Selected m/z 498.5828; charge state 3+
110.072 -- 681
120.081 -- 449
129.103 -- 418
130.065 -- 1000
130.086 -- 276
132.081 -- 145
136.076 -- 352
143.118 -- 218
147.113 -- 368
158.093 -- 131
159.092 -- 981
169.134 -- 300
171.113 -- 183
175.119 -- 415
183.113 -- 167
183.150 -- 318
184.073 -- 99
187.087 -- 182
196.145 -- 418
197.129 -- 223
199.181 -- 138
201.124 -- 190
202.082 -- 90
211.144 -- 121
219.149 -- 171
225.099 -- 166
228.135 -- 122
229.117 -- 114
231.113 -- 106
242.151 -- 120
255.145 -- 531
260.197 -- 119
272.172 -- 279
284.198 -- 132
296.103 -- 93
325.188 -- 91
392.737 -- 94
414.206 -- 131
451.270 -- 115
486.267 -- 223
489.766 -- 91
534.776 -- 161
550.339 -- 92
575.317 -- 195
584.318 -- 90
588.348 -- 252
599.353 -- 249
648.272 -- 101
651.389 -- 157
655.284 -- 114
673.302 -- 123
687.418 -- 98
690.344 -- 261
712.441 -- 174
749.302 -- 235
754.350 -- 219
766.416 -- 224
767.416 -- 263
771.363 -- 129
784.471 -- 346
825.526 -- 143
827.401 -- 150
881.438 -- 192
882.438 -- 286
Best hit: NDPVGAIHN[Deamidated]AESLR [85%]
Chemical formula: C62H100N20O23; Calculated monoisotopic mass: 1492.7270 Da; Share of listed intensity explained: 17%; Cleavages seen: 6 of 13; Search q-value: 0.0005; Species: Homo sapiens
Marked peaks:
mz,ion
110.072,imm. H
158.093,y1-NH3
175.119,y1
202.082,a2
414.206,y7 2+
486.267,y4-H2O
534.776,y10 2+
575.317,y5
584.318,y11 2+
690.344,y6
827.401,y7

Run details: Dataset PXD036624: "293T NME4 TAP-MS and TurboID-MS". The sample originates from Homo sapiens. Sample conditions: strain: HEK293T; material: cells; treatment: bait: NME4. The sample was digested using trypsin. Tandem mass spectra were obtained on Q Exactive HF by means of HCD fragmentation.